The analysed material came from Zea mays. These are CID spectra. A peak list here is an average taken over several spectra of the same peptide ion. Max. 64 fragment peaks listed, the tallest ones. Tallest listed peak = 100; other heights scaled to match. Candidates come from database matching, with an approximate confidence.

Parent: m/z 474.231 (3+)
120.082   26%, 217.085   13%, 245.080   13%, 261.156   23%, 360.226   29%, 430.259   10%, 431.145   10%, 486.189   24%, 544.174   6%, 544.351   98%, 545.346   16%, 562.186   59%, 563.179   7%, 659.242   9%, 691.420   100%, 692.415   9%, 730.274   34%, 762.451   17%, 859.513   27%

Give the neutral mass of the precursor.
From (m/z − 1.00728) × 3 we get 1419.671 Da.

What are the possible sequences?
DEEGMPAFALVNK 99%

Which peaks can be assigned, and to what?
* 120.08 = F immonium
* 217.09 = a2+
* 245.08 = b2+
* 261.16 = y2+
* 360.23 = y3+
* 430.26 = y8++
* 431.15 = b4+
* 544.17 = b5-H2O+
* 544.35 = y5+
* 545.35 = y5+ iso1
* 562.19 = b5+
* 563.18 = b5+ iso1
* 659.24 = b6+
* 691.42 = y6+
* 692.42 = y6+ iso1
* 730.27 = b7+
* 762.45 = y7+
* 859.51 = y8+